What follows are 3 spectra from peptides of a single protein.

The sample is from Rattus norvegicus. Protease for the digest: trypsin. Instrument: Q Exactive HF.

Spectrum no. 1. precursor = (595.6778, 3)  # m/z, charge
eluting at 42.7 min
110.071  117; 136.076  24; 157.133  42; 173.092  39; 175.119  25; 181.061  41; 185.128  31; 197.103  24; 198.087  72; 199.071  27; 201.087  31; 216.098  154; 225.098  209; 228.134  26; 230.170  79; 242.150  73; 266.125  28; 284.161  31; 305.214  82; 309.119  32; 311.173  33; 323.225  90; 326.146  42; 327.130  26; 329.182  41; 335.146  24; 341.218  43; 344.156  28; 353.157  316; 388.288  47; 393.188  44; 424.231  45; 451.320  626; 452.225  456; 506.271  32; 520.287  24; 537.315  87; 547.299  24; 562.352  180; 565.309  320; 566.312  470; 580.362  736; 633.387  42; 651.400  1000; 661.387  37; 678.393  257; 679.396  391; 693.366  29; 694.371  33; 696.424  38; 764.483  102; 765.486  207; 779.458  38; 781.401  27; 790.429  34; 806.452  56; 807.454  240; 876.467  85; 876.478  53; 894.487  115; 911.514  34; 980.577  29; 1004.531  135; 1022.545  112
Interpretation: SHQVLLQSQLAEK[TMTpro], almost certain
Ions assigned:
m/z 110.071: imm(H)
m/z 157.133: int(LA-CO)
m/z 173.092: int(AE-CO)
m/z 185.128: int(LA)
m/z 197.103: a2
m/z 198.087: int(QS-H2O)
m/z 201.087: int(AE)
m/z 216.098: int(QS)
m/z 225.098: b2
m/z 228.134: int(QV)
m/z 242.150: int(LQ)
m/z 266.125: int(HQ)
m/z 305.214: cleaved tag
m/z 311.173: int(LQS-H2O)
m/z 326.146: int(QSQ-H2O)
m/z 329.182: int(LQS)
m/z 335.146: b3-H2O
m/z 341.218: int(QVL)
m/z 344.156: int(QSQ)
m/z 353.157: b3
m/z 424.231: a4
m/z 451.320: y1
m/z 452.225: b4
m/z 537.315: a5
m/z 547.299: b5-H2O
m/z 562.352: y2-H2O
m/z 565.309: b5
m/z 580.362: y2
m/z 633.387: y3-H2O
m/z 651.400: y3
m/z 678.393: b6
m/z 764.483: y4
m/z 806.452: b7

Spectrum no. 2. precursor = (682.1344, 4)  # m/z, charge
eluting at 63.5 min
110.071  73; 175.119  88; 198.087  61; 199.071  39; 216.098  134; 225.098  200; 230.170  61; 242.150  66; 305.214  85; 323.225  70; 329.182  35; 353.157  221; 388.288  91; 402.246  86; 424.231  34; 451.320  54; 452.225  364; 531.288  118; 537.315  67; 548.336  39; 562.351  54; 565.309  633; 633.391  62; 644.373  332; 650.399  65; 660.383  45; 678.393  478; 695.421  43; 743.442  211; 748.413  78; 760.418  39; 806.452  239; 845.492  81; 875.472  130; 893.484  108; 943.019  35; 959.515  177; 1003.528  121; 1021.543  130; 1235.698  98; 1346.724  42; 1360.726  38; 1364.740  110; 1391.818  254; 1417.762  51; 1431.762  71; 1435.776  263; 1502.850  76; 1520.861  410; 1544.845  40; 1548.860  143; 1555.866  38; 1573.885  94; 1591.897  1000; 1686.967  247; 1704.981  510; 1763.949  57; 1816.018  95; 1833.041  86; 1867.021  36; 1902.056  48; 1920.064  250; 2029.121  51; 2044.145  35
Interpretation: SHQVLLQSQLAEK[TMTpro]DTVIENLR, almost certain
Ions assigned:
m/z 110.071: imm(H)
m/z 175.119: y1
m/z 198.087: int(QS-H2O)
m/z 216.098: int(QS)
m/z 225.098: b2
m/z 242.150: int(LQ)
m/z 305.214: cleaved tag
m/z 329.182: int(LQS)
m/z 353.157: b3
m/z 402.246: y3
m/z 424.231: a4
m/z 452.225: b4
m/z 531.288: y4
m/z 537.315: a5
m/z 548.336: int(K[TMTpro]D)
m/z 562.351: int(EK[TMTpro])
m/z 565.309: b5
m/z 633.391: int(AEK[TMTpro])
m/z 644.373: y5
m/z 650.399: a6
m/z 660.383: b6-H2O
m/z 678.393: b6
m/z 743.442: y6
m/z 748.413: int(AEK[TMTpro]D)
m/z 806.452: b7
m/z 875.472: b8-H2O
m/z 893.484: b8
m/z 959.515: y8
m/z 1003.528: b9-H2O
m/z 1021.543: b9
m/z 1391.818: y9
m/z 1502.850: y10-H2O
m/z 1520.861: y10
m/z 1573.885: y11-H2O
m/z 1591.897: y11
m/z 1686.967: y12-H2O
m/z 1704.981: y12
m/z 1816.018: y13-NH3
m/z 1833.041: y13
m/z 1902.056: y14-H2O
m/z 1920.064: y14

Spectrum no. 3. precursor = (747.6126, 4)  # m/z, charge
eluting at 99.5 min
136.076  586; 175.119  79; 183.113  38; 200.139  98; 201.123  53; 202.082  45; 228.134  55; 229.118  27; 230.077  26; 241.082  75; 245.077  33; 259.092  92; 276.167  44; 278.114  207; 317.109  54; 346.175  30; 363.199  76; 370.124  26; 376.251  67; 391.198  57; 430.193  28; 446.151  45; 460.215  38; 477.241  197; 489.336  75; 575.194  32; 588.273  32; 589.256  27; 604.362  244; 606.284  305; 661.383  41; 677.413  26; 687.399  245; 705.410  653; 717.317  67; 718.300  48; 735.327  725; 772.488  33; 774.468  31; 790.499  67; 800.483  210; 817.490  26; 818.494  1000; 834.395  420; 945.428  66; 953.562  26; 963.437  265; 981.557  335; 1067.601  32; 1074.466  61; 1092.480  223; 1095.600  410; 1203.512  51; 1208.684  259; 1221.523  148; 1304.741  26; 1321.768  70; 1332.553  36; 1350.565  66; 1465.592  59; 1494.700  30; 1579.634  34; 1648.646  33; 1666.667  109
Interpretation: [TMTpro]-ALDTLYNIISNDEEEEVEENSTR, almost certain
Ions assigned:
m/z 136.076: imm(Y)
m/z 175.119: y1
m/z 183.113: int(IS-H2O)
m/z 200.139: int(NI-CO)
m/z 201.123: int(IS)
m/z 202.082: int(SN)
m/z 228.134: int(NI)
m/z 229.118: int(LD)
m/z 230.077: int(ND)
m/z 241.082: int(EE-H2O)
m/z 245.077: int(DE)
m/z 259.092: int(EE)
m/z 276.167: y2
m/z 278.114: int(YN)
m/z 317.109: int(SND)
m/z 346.175: y3-NH3
m/z 363.199: y3
m/z 376.251: b1
m/z 391.198: int(LYN)
m/z 430.193: int(ISND)
m/z 446.151: int(SNDE)
m/z 460.215: y4-NH3
m/z 477.241: y4
m/z 489.336: b2
m/z 588.273: y5-H2O
m/z 589.256: y5-NH3
m/z 604.362: b3
m/z 606.284: y5
m/z 677.413: a4
m/z 687.399: b4-H2O
m/z 705.410: b4
m/z 717.317: y6-H2O
m/z 718.300: y6-NH3
m/z 735.327: y6
m/z 790.499: a5
m/z 800.483: b5-H2O
m/z 818.494: b5
m/z 834.395: y7
m/z 945.428: y8-H2O
m/z 953.562: a6
m/z 963.437: y8
m/z 981.557: b6
m/z 1067.601: a7
m/z 1074.466: y9-H2O
m/z 1092.480: y9
m/z 1095.600: b7
m/z 1203.512: y10-H2O
m/z 1208.684: b8
m/z 1221.523: y10
m/z 1304.741: b9-NH3
m/z 1321.768: b9
m/z 1332.553: y11-H2O
m/z 1350.565: y11
m/z 1465.592: y12
m/z 1579.634: y13
m/z 1648.646: y14-H2O
m/z 1666.667: y14

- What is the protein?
  General vesicular transport factor p115 (Uso1, P41542).

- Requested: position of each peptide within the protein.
  ALDTLYNIISNDEEEEVEENSTR (82-104), SHQVLLQSQLAEK (744-756), SHQVLLQSQLAEKDTVIENLR (744-764).

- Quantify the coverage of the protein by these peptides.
  Coverage 5% (44/959 residues).